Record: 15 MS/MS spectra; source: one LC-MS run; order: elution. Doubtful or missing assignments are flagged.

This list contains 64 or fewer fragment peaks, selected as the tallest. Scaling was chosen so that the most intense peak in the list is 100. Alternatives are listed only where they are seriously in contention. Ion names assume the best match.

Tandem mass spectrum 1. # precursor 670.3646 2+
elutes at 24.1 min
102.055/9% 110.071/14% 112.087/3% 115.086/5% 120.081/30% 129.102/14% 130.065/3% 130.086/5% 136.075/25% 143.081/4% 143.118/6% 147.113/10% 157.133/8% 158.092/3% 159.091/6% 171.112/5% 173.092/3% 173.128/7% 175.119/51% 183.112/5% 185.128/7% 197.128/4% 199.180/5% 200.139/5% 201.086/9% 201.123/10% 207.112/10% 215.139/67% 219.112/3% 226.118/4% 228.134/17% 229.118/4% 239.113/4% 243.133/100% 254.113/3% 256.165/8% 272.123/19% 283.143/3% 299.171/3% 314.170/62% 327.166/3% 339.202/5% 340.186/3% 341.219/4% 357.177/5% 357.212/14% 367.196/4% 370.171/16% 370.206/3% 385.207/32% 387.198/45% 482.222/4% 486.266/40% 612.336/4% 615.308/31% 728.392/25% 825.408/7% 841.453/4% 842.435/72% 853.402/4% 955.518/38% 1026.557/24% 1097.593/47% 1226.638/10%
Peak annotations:
175.12  y1
486.27  y4
615.31  y5
728.39  y6
842.44  y7
955.52  y8
1026.56  y9
1097.59  y10
1226.64  y11
243.13  b2
314.17  b3
385.21  b4
612.34  b6
158.09  y1-17
825.41  y7-17
367.20  b4-18
215.14  a2
357.21  a4
115.09  internal AA-28
143.08  internal AA
157.13  internal AI-28
173.09  internal EA-28
185.13  internal AI
200.14  internal IN-28
201.09  internal EA
228.13  internal IN
254.11  internal EAA-18
256.17  internal AAI
272.12  internal EAA
299.17  internal AIN
341.22  internal INL
357.18  internal NLE
370.21  internal AAIN
102.06  imm E
112.09  imm R-17
Possible peptides:
- IEAAINLEE[Methyl]PAR [0.85]
Bond coverage: 9 of 11
Precursor neutral mass: 1338.715 Da

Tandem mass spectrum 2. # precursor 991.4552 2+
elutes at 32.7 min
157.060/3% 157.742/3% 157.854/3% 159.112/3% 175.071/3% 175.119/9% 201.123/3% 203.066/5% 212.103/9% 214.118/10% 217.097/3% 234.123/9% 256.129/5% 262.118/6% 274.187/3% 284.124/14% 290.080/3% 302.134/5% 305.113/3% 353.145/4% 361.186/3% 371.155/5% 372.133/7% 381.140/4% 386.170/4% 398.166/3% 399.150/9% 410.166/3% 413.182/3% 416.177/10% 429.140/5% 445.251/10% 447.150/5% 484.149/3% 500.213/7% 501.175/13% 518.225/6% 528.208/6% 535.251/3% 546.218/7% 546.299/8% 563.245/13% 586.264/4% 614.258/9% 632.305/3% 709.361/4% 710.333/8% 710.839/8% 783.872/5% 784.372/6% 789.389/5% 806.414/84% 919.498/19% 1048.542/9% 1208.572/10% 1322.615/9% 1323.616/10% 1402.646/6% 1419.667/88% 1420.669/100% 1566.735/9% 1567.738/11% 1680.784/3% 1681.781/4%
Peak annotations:
175.12  y1
274.19  y2
445.25  y4
546.30  y5
709.36  y6
806.41  y7
919.50  y8
1048.54  y9
1208.57  y10
1322.62  y11
1419.67  y12
710.33  y12^2+
1566.74  y13
783.87  y13^2+
1680.78  y14
203.07  b2
302.13  b3
416.18  b4
563.25  b5
789.39  y7-17
1402.65  y12-17
284.12  b3-18
398.17  b4-18
399.15  b4-17
546.22  b5-17
175.07  a2
535.25  a5
212.10  internal PN
214.12  internal VN
234.12  internal NF-28
262.12  internal NF
290.08  internal C[Carbamidomethyl]E
361.19  internal VNF
372.13  internal PNC[Carbamidomethyl]
500.21  internal C[Carbamidomethyl]ELP
501.18  internal PNC[Carbamidomethyl]E
614.26  internal PNC[Carbamidomethyl]EL
632.31  internal PYTGNV
710.84  y12^2+ 13C
784.37  y13^2+ 13C
1323.62  y11 13C
1420.67  y12 13C
1567.74  y13 13C
1681.78  y14 13C
Possible peptides:
- N[Deamidated]SVNFPNC[Carbamidomethyl]ELPYTGNVR [0.95]
Bond coverage: 14 of 16
Protein's organism: Acetivibrio thermocellus
Precursor neutral mass: 1980.896 Da

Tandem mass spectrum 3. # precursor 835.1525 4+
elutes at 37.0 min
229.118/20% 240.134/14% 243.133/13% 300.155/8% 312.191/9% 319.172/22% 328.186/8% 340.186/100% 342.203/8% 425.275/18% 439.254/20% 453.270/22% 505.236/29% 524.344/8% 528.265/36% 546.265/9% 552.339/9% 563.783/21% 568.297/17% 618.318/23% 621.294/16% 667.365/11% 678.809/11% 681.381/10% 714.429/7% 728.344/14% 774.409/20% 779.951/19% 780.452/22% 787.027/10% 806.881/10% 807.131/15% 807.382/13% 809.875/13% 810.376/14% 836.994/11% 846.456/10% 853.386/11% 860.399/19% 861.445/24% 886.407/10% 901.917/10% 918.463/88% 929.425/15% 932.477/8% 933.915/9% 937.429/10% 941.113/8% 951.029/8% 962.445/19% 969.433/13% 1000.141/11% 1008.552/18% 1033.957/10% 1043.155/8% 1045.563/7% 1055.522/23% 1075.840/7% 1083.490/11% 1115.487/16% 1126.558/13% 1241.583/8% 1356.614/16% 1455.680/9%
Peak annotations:
319.17  y3
505.24  y5
618.32  y6
774.41  y8
861.45  y9
918.46  y10
1055.52  y11
528.27  y11^2+
1126.56  y12
563.78  y12^2+
1241.58  y13
621.29  y13^2+
1356.61  y14
678.81  y14^2+
1455.68  y15
728.34  y15^2+
809.88  y16^2+
860.40  y17^2+
340.19  b3
453.27  b4
552.34  b5
681.38  b6
312.19  a3
425.28  a4
524.34  a5
229.12  internal VE
243.13  internal EI
300.16  internal LGE
342.20  internal EIV
439.25  internal PEIV
568.30  internal PEIVE
810.38  y16^2+ 13C
Possible peptides:
- LPEIVELAEKYEAMTYVDDAHGSGVLGESGR isolated at M+2 [0.90]
Bond coverage: 17 of 30
Protein's organism: Tepidimicrobium xylanilyticum
Precursor neutral mass: 3336.581 Da (M+2 peak)

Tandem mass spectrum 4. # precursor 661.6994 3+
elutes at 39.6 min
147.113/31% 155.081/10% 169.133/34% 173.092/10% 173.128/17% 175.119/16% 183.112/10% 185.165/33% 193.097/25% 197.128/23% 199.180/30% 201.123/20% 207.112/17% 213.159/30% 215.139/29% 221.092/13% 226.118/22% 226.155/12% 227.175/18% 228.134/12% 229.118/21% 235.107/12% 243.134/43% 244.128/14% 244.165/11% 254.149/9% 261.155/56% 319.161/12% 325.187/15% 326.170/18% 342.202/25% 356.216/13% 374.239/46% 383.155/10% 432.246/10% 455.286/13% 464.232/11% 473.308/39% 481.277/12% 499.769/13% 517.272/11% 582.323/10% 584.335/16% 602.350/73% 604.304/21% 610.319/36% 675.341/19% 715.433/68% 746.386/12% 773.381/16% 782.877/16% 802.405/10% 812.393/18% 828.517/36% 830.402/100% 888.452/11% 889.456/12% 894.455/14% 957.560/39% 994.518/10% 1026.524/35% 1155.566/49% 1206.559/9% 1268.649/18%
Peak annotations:
147.11  y1
261.16  y2
374.24  y3
473.31  y4
602.35  y5
715.43  y6
828.52  y7
957.56  y8
325.19  b3
481.28  b5
610.32  b6
773.38  b7
830.40  b8
464.23  b9^2+
1026.52  b10
1155.57  b11
1268.65  b12
244.13  y2-17
584.34  y5-18
812.39  b8-18
582.32  a6
802.41  a8
155.08  internal GP
169.13  internal PV-28
185.17  internal VL-28
193.10  internal YG-28
197.13  internal PV
199.18  internal LI-28
201.12  internal VE-28
213.16  internal VL
215.14  internal EL-28
221.09  internal YG
227.18  internal LI
228.13  internal LN
229.12  internal VE
243.13  internal EL
254.15  internal GPV
326.17  internal PVE
342.20  internal VEL
356.22  internal ELI
383.16  internal N[Ammonia-loss]GVE
455.29  internal VELI
Possible peptides:
- KVN[Ammonia-loss]GVEYGPVELIEVLNK [0.70]
Precursor neutral mass: 1982.076 Da

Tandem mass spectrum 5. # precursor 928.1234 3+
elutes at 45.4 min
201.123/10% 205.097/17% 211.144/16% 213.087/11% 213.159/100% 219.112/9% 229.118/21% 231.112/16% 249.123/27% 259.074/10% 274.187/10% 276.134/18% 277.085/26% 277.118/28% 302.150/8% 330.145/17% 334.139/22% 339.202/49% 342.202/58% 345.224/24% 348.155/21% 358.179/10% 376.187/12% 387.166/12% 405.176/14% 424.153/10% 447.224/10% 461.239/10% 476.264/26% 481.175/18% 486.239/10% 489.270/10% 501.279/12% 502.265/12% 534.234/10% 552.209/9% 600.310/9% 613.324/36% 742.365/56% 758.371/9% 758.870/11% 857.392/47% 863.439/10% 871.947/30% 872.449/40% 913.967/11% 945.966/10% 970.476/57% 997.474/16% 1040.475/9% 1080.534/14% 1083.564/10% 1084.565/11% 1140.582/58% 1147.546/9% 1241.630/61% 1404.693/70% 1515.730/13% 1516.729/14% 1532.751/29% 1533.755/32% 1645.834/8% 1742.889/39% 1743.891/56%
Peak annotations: no assignments
Possible peptides: unknown
Precursor neutral mass: 2781.348 Da

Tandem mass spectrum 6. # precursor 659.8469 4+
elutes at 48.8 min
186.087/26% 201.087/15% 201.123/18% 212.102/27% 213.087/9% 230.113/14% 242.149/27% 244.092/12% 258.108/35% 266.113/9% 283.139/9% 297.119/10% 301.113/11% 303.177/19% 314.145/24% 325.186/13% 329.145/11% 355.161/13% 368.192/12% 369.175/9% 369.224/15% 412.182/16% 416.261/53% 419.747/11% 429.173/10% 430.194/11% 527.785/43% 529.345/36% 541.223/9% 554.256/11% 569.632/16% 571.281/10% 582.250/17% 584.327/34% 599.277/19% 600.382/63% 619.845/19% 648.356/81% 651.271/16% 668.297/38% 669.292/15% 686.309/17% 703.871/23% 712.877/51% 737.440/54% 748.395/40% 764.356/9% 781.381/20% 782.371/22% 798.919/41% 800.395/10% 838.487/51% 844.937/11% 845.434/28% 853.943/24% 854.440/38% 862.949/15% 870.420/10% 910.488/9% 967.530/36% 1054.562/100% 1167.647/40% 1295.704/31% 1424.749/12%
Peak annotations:
303.18  y2
416.26  y3
529.35  y4
600.38  y5
737.44  y6
369.22  y6^2+
838.49  y7
419.75  y7^2+
967.53  y8
1054.56  y9
527.79  y9^2+
1167.65  y10
584.33  y10^2+
619.85  y11^2+
1295.70  y12
648.36  y12^2+
1424.75  y13
712.88  y13^2+
748.40  y14^2+
798.92  y15^2+
862.95  y16^2+
186.09  b2
314.15  b3
429.17  b4
599.28  b6
686.31  b7
703.87  y13-18^2+
853.94  y16-18^2+
854.44  y16-17^2+
910.49  y17-18^2+
297.12  b3-17
582.25  b6-17
668.30  b7-18
781.38  b8-18
782.37  b8-17
571.28  a6
201.09  internal AE
201.12  internal IS
212.10  internal QT-18
230.11  internal QT
242.15  internal IQ
244.09  internal QD
258.11  internal AEG
301.11  internal QDG
329.15  internal AEGA
430.19  internal QTAE
Possible peptides:
- NAQDGISLIQTAEGALSETHAILQR [0.75]
Precursor neutral mass: 2635.358 Da

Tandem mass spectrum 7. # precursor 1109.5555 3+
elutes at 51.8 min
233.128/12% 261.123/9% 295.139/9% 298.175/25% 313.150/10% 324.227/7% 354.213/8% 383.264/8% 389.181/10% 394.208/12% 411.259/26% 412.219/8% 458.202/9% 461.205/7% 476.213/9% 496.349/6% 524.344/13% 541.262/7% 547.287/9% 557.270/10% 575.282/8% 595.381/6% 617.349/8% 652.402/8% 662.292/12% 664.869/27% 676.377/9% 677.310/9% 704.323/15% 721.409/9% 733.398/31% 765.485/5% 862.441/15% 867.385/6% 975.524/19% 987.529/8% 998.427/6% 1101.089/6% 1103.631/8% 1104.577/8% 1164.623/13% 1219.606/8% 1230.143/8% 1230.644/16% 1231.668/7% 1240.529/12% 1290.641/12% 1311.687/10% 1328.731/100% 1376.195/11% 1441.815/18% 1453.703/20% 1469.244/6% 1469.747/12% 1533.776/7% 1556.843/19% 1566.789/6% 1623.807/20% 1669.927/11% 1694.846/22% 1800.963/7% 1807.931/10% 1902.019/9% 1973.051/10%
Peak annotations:
676.38  y6
733.40  y7
862.44  y8
975.52  y9
1231.67  y11
1328.73  y12
664.87  y12^2+
1441.82  y13
721.41  y13^2+
1556.84  y14
1669.93  y15
1800.96  y16
1902.02  y17
1973.05  y18
1164.62  y22^2+
1230.14  y23^2+
1376.20  y25^2+
1469.24  y27^2+
261.12  b2
389.18  b3
476.21  b4
575.28  b5
704.32  b6
867.39  b7
998.43  b8
1240.53  b11
458.20  b4-18
557.27  b5-18
233.13  a2
547.29  a5
295.14  internal PQS-18
313.15  internal PQS
354.21  internal PQK
412.22  internal PQSV
461.21  internal TMLD
541.26  internal PQSVE
1230.64  y23^2+ 13C
1469.75  y27^2+ 13C
Possible peptides:
- YPQSVEYMGANIATMLDIPQKLEGPGYALR isolated at M+1 [0.99]
Bond coverage: 20 of 29
Protein's organism: Methanothermobacter thermautotrophicus
Precursor neutral mass: 3325.645 Da (M+1 peak)

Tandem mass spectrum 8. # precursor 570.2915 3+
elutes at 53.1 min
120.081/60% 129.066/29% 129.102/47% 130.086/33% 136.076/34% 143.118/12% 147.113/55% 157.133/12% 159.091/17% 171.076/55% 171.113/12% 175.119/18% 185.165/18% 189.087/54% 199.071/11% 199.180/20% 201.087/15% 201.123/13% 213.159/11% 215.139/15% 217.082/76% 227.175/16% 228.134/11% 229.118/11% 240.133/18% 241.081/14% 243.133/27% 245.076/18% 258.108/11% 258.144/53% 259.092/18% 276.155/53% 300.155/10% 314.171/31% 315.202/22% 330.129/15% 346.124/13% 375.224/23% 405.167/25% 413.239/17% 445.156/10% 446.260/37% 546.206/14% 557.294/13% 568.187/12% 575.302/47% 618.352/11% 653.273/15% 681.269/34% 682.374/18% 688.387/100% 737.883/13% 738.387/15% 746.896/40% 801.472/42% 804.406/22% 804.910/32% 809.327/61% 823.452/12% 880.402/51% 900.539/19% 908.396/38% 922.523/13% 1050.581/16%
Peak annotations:
147.11  y1
276.16  y2
375.22  y3
446.26  y4
575.30  y5
688.39  y6
801.47  y7
900.54  y8
682.37  y12^2+
746.90  y13^2+
804.41  y14^2+
217.08  b2
346.12  b3
568.19  b5
681.27  b6
809.33  b7
908.40  b8
129.10  y1-18
130.09  y1-17
258.14  y2-18
557.29  y5-18
738.39  y13-17^2+
199.07  b2-18
189.09  a2
653.27  a6
880.40  a8
143.12  internal AV-28
171.11  internal AV
185.17  internal VI-28
199.18  internal IL-28
201.09  internal EA
201.12  internal VE-28
213.16  internal VI
215.14  internal LE-28
227.18  internal IL
228.13  internal QV
229.12  internal VE
243.13  internal LE
245.08  internal DE
300.16  internal EAV
314.17  internal LEA
413.24  internal LEAV
804.91  y14^2+ 13C
Possible peptides:
- TDEEAIQVILEAVEK with a sodium ion in place of a proton (+21.982 Da) (unlocalised) [0.90]
Protein's organism: Acetivibrio thermocellus
Precursor neutral mass: 1707.853 Da

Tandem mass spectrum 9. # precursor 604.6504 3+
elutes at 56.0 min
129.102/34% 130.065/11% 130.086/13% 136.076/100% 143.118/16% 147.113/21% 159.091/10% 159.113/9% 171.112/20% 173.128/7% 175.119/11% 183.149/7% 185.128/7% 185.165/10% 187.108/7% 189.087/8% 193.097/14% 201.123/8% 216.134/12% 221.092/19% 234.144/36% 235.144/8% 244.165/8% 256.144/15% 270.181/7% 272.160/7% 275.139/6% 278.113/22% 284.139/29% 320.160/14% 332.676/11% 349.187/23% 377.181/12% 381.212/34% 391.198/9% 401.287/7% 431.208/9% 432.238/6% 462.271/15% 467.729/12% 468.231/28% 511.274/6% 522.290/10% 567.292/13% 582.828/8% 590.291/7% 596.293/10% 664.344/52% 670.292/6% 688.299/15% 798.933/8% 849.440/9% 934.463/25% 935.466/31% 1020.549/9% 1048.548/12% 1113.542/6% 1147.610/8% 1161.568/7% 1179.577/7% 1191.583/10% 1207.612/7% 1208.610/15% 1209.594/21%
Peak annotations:
147.11  y1
234.14  y2
381.21  y3
567.29  y4
664.34  y5
332.68  y5^2+
1209.59  y10
171.11  b2
391.20  b4
129.10  y1-18
130.09  y1-17
216.13  y2-18
1191.58  y10-18
596.29  y10-18^2+
143.12  a2
193.10  internal GY-28
221.09  internal GY
256.14  internal PW-28
270.18  internal GVL
278.11  internal GYG
284.14  internal PW
320.16  internal YGV
377.18  internal GYGV
431.21  internal PWF
136.08  imm Y
159.09  imm W
Possible peptides:
- LGYGVLPPDLVPWFSK + an aluminium ion in place of three protons (+23.958 Da) (site open) [0.90]
Protein's organism: Coprothermobacter proteolyticus
Precursor neutral mass: 1810.929 Da

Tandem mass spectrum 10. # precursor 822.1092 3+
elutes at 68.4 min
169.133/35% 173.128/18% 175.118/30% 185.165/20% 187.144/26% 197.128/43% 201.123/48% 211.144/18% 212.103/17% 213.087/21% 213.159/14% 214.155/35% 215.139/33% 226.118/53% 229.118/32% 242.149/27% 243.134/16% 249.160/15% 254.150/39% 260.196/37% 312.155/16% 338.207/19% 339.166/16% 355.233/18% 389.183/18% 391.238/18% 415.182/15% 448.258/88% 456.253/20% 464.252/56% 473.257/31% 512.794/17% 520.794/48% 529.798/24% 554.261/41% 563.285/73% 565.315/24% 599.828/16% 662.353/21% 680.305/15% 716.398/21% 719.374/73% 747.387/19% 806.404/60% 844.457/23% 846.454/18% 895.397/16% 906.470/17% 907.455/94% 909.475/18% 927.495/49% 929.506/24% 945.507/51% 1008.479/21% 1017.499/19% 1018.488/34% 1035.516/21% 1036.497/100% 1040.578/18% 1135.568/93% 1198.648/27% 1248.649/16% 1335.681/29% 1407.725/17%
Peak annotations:
260.20  y2
391.24  y3
448.26  y4
563.29  y5
662.35  y6
719.37  y7
806.40  y8
907.46  y9
1036.50  y10
1135.57  y11
1248.65  y12
1335.68  y13
242.15  b2
355.23  b3
716.40  b6
844.46  b7
945.51  b8
1018.49  y10-18
338.21  b3-17
927.50  b8-18
1040.58  b9-18
1198.65  b11-18
214.16  a2
173.13  internal SL-28
185.17  internal LV-28
187.14  internal TL-28
197.13  internal TL-18
201.12  internal SL
213.16  internal LV
215.14  internal TL
229.12  internal VE
Possible peptides:
- QILM[Oxidation]TLQTIASLVETSGVN[Deamidated]GMLK [0.99]
Bond coverage: 17 of 22
Precursor neutral mass: 2463.306 Da

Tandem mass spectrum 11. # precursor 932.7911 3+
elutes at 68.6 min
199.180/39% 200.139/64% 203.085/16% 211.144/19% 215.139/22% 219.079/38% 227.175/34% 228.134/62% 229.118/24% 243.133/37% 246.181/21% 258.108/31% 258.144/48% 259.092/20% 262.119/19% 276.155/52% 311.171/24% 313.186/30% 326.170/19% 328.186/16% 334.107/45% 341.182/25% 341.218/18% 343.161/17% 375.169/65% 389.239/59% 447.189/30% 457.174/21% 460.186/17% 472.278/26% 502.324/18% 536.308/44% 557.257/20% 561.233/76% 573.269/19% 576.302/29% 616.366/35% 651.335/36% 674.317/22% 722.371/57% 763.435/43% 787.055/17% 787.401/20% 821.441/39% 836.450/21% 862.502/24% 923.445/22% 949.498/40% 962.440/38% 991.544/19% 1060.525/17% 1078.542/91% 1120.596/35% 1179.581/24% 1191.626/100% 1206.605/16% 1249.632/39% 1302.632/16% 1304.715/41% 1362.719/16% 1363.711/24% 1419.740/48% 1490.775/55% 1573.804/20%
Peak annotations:
276.16  y2
203.09  b2
460.19  b4
573.27  b5
962.44  b9
258.14  y2-18
Possible peptides:
- AMEQLGFNAPSGVLLEEEVFNLMEK isolated at M+1 [0.70]
- AMEQLGFNAPSGVLLEEEVFN[Deamidated]LMEK [0.10]
A deamidated peptide is hard to tell from a heavier isotope of the unmodified one.
Precursor neutral mass: 2795.351 Da (M+1 peak)

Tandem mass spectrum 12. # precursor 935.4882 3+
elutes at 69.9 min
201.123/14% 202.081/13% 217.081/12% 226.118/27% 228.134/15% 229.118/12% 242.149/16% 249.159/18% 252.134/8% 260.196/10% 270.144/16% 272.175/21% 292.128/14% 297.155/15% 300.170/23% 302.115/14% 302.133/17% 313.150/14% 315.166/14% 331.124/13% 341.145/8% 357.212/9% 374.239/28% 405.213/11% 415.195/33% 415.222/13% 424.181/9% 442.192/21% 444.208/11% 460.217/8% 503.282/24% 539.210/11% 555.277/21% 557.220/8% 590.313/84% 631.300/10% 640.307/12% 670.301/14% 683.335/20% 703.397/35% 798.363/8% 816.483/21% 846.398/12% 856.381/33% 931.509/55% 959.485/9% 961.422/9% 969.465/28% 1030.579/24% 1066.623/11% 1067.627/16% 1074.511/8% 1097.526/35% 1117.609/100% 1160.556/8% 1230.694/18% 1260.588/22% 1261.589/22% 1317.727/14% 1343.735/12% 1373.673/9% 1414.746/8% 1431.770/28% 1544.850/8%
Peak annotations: no assignments
Possible peptides: unidentified
Precursor neutral mass: 2803.443 Da

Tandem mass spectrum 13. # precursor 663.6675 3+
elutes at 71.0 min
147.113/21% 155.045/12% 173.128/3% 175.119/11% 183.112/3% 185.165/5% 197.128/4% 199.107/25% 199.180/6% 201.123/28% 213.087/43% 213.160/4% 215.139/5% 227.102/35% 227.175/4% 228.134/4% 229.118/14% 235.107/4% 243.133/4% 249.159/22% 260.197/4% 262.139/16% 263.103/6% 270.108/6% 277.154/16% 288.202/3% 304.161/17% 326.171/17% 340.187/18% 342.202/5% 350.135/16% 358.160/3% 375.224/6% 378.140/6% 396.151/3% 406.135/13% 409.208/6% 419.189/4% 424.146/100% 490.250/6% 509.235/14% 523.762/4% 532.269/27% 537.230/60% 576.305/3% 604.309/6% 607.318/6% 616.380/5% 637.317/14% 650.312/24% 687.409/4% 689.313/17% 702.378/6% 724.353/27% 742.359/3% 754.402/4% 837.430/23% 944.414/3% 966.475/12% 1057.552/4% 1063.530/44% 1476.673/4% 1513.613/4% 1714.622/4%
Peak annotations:
147.11  y1
262.14  y2
375.22  y3
490.25  y4
637.32  y5
724.35  y6
837.43  y7
966.48  y8
1063.53  y9
532.27  y9^2+
155.05  b2
424.15  b5
537.23  b6
650.31  b7
406.14  b5-18
396.15  a5
509.24  a6
173.13  internal LS-28
183.11  internal LS-18
199.11  internal PE-28
199.18  internal LI-28
201.12  internal LS
213.09  internal PD
215.14  internal EL-28
227.10  internal PE
227.18  internal LI
229.12  internal DL
235.11  internal SF
243.13  internal EL
249.16  internal IY-28
263.10  internal FD
270.11  internal GPD
277.15  internal IY
326.17  internal PDL
340.19  internal LPE
342.20  internal DLI
350.14  internal SFD
689.31  internal PELSFD
Possible peptides:
- GN[Ammonia-loss]GPDLIYLPELSFDIDK [0.70]
Precursor neutral mass: 1987.981 Da

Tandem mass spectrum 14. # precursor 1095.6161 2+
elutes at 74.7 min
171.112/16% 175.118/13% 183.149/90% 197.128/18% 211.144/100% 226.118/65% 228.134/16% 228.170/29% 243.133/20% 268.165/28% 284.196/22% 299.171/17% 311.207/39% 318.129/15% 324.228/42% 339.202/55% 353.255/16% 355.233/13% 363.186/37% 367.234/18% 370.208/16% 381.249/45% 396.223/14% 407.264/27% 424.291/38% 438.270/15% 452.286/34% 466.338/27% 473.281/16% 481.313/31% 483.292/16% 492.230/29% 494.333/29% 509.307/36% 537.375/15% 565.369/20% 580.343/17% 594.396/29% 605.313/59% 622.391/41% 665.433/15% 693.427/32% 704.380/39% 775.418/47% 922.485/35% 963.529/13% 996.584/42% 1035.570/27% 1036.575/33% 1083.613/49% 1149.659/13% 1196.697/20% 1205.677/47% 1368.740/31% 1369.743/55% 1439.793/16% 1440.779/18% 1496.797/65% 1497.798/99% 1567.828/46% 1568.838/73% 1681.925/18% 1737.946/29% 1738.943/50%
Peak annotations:
363.19  y3
492.23  y4
605.31  y5
704.38  y6
775.42  y7
922.49  y8
1035.57  y9
1205.68  y11
1368.74  y12
1496.80  y14
1567.83  y15
1737.95  y17
226.12  b3
339.20  b4
452.29  b5
509.31  b6
622.39  b7
693.43  b8
311.21  a4
424.29  a5
481.31  a6
594.40  a7
665.43  a8
284.20  internal LLG
299.17  internal GLAG
324.23  internal PLL
355.23  internal LGLA
381.25  internal PLLG
494.33  internal PLLGL
565.37  internal PLLGLA
1036.58  y9 13C
1369.74  y12 13C
1497.80  y14 13C
1568.84  y15 13C
1738.94  y17 13C
Possible peptides:
- GAPLLGLAGAYGLLFAVLESEK isolated at M+1 [0.99]
Bond coverage: 15 of 21
Protein's organism: Coprothermobacter proteolyticus
Precursor neutral mass: 2189.218 Da (M+1 peak)

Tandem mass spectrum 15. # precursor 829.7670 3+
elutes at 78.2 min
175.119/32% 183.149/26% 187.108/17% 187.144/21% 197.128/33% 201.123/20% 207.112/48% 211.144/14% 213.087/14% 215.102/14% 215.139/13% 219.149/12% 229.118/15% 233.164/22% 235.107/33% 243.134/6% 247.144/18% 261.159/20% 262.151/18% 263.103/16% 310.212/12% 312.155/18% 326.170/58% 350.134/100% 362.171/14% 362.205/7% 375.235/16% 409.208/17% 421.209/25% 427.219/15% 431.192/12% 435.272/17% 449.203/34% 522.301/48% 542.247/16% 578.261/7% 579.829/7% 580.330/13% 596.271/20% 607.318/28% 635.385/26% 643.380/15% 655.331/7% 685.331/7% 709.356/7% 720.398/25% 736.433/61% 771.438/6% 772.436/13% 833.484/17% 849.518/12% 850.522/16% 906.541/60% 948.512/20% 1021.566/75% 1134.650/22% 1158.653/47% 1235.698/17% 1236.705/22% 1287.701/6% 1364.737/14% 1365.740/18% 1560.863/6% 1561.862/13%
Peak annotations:
175.12  y1
262.15  y2
375.24  y3
522.30  y4
635.39  y5
736.43  y6
849.52  y7
906.54  y8
1021.57  y9
1134.65  y10
1235.70  y11
1364.74  y12
1560.86  y14
235.11  b2
350.13  b3
449.20  b4
596.27  b5
709.36  b6
431.19  b4-18
578.26  b5-18
207.11  a2
421.21  a4
187.11  internal DV-28
187.14  internal IT-28
197.13  internal PV
201.12  internal LS
213.09  internal DP
215.10  internal DV
215.14  internal IT
219.15  internal VF-28
229.12  internal VE
233.16  internal FI-28
247.14  internal VF
261.16  internal FI
263.10  internal FD
312.16  internal DPV
326.17  internal PVE
362.17  internal FDV
362.21  internal FIT
427.22  internal ITDP
655.33  internal PVETID
850.52  y7 13C
1236.71  y11 13C
1365.74  y12 13C
1561.86  y14 13C
Possible peptides:
- SFDVFITDPVETIDGITLFLSR isolated at M+2 [0.99]
Bond coverage: 18 of 21
Protein's organism: Coprothermobacter proteolyticus
Precursor neutral mass: 2486.279 Da (M+2 peak)

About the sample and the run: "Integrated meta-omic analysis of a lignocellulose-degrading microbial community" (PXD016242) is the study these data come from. The sample: organism: SEM1b microbial consortium (Ruminiclostridium thermocellum, Coprothermobacter proteolyticus, Methanothermobacter thermautotrophicus and others); material: cells from culture; medium: spruce cellulose medium; time: 18 h. Digestion of the proteins employed trypsin. MS/MS on Q Exactive, fragmentation by HCD.